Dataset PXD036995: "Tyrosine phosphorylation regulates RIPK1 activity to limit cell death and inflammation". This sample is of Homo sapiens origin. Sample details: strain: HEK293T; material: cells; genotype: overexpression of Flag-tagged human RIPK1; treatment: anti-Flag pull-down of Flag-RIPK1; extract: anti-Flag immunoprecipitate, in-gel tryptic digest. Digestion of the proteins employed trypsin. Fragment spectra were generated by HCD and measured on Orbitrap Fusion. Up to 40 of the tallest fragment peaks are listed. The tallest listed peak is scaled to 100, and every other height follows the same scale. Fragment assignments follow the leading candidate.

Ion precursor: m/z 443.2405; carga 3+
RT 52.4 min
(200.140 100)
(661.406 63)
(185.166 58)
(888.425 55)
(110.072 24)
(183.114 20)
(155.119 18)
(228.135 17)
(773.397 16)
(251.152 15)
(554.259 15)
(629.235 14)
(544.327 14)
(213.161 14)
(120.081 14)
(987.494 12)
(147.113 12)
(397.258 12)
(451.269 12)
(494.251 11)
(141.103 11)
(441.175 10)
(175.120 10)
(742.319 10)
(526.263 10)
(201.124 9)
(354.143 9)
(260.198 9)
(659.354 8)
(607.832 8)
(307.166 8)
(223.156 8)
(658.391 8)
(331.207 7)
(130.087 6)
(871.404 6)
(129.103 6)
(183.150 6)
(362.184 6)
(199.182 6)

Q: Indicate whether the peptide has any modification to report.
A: No reportable modification.

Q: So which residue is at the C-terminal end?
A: That is lysine (K).

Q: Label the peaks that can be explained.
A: 200.140 a2; 185.166 internal-LV-CO; 888.425 y7; 110.072 imm(H); 228.135 b2; 773.397 y6; 251.152 internal-HI; 544.327 y4; 213.161 internal-LV; 120.081 imm(F); 987.494 y8; 147.113 y1; 397.258 y3; 494.251 y8²⁺; 260.198 y2; 659.354 y5; 223.156 internal-HI-CO; 130.087 y1-NH3; 871.404 y7-NH3; 129.103 y1-H2O

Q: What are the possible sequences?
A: NILVDNDFHIK, probability 0.99

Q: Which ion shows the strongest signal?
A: m/z: 200.140 | Ion: a2 | Description: the first 2 residues (NI), charge 1+, minus CO

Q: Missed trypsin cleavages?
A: No site was missed.